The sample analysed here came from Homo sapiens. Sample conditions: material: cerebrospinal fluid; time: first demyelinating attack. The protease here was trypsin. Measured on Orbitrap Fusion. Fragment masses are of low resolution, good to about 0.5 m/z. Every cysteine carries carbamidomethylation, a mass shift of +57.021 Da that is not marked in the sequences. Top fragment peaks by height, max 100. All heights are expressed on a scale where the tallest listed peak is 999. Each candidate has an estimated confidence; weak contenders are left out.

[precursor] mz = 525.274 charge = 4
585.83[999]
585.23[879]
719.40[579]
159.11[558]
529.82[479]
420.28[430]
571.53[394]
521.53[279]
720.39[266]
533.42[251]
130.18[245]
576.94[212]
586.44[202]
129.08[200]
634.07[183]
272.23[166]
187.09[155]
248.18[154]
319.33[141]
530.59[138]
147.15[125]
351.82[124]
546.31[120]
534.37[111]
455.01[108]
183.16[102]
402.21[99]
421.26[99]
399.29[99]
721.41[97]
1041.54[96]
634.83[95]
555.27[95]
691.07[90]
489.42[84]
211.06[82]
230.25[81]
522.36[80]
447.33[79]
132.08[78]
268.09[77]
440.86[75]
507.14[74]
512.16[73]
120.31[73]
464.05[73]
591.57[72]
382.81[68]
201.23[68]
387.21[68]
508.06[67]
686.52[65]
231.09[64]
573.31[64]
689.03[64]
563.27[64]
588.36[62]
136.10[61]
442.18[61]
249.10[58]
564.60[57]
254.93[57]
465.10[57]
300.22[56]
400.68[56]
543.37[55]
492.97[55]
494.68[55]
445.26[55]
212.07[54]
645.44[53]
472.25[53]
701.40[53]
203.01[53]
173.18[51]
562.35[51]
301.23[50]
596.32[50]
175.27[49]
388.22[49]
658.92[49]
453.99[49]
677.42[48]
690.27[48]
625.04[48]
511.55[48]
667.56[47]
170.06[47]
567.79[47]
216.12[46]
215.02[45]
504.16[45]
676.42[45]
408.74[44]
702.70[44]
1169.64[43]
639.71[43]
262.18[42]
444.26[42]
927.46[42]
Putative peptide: FNHRWWGGQPLWITATK (confidence 99%)
Monoisotopic mass: 2097.0697 Da
Cleavages seen: 13 of 16
Protein match: Autotaxin (ENPP2, Q13822)
Location: 250-266
Species: Homo sapiens
Measured neutral mass: 2097.067 Da
Order not fixed by the main ion series: F1-N2
Interpreted peaks:
585.23,b(9)++
719.40,y(6)
159.11,W immonium
420.28,y(4)
521.53,b(8)++
720.39,y(6) 13C
533.42,y(5)
130.18,y(1)-NH3
129.08,y(1)-H2O
634.07,b(10)++
248.18,y(2)
319.33,y(3)
147.15,y(1)
534.37,y(5) 13C
402.21,y(4)-H2O
421.26,y(4) 13C
399.29,b(3)
1041.54,b(8)
555.27,b(4)
230.25,y(2)-H2O
701.40,y(6)-H2O
1169.64,b(9)
262.18,b(2)
927.46,b(6)